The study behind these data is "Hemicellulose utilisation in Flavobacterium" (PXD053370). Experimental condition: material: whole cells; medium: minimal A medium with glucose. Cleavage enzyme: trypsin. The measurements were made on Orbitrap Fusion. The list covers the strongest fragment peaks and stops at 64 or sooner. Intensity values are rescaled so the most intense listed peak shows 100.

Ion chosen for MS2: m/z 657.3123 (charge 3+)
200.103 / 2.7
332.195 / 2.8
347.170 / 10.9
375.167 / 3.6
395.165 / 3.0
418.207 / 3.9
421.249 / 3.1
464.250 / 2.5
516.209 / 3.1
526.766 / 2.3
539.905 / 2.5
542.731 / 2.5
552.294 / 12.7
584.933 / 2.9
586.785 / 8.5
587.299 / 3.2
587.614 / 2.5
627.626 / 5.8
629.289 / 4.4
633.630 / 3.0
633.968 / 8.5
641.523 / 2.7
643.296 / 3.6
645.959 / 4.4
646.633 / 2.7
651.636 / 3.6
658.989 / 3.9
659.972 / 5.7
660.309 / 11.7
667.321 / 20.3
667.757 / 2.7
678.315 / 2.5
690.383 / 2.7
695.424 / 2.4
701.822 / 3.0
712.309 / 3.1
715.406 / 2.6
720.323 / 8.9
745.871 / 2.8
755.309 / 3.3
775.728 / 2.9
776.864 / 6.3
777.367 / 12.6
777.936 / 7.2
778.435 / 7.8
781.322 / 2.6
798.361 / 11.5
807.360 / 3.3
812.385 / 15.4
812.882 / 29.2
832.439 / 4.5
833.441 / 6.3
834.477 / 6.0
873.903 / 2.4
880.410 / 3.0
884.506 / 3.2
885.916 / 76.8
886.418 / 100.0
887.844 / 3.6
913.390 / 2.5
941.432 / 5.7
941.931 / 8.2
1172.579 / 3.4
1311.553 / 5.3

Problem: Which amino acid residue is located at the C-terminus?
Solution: R, arginine.

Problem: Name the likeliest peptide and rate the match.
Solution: AQFAIKPDWDMDMVFR [0.99]

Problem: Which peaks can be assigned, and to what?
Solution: 200.103 is b2 | 332.195 is internal FAI | 347.170 is b3 | 418.207 is b4 | 552.294 is y4 | 586.785 is b10(2+) | 633.630 is y15(3+) | 643.296 is b11-H2O(2+) | 651.636 is prec-NH3(3+) | 667.321 is y5 | 720.323 is y11(2+) | 776.864 is y12(2+) | 798.361 is y6 | 812.385 is y13(2+) | 812.882 is y13(2+) M+1 | 885.916 is y14(2+) | 886.418 is y14(2+) M+1 | 913.390 is y7 | 941.432 is y15-NH3(2+) | 941.931 is y15-NH3(2+) M+1 | 1172.579 is b10 | 1311.553 is y10